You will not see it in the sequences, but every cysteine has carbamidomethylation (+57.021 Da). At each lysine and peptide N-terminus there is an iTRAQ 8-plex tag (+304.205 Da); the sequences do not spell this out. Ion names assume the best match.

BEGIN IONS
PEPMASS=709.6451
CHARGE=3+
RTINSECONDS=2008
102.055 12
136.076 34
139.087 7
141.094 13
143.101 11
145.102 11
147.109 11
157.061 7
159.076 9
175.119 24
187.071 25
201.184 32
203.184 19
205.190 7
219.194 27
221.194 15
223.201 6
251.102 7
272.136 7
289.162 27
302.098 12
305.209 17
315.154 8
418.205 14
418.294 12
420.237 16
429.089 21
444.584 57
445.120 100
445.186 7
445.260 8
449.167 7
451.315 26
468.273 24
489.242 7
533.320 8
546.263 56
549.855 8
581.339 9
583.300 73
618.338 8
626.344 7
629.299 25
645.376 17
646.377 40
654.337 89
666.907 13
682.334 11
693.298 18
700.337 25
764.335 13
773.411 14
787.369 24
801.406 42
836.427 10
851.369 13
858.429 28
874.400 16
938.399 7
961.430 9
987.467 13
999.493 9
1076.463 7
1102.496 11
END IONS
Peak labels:
175.119: y1
289.162: y2
418.205: y3
489.242: y4
546.263: y5
693.298: y6
764.335: y7
851.369: y8
938.399: y9
468.273: b1
583.300: b2
654.337: b3
801.406: b4
858.429: b5
987.467: b6
1102.496: b7
272.136: y2-NH3
629.299: y6-CH4SO
700.337: y7-CH4SO
787.369: y8-CH4SO
874.400: y9-CH4SO
961.430: y10-CH4SO
1076.463: y11-CH4SO
626.344: a3
773.411: a4
302.098: int GED
449.167: int FGED
102.055: imm(E)
136.076: imm(Y)
305.209: intact tag
First choice: YDAFGEDSSSAM[+15.9949]GAENR (confident)
Mods: oxidation on M12 | Precursor mass error: -1.4 ppm | Bonds covered: 16 of 16 | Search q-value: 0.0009 | Protein match: Nucleolar protein 58 (Nop58, Q9QZ86) | Protein positions: 372-388 | Order not fixed by the main ion series: none

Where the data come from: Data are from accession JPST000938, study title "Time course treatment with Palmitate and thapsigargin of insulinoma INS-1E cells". Sample species: Rattus rattus. The sample: material: INS-1E insulinoma cells; strain: INS-1E. The protein sample was treated with trypsin for digestion. Acquired on LTQ Orbitrap Velos with HCD.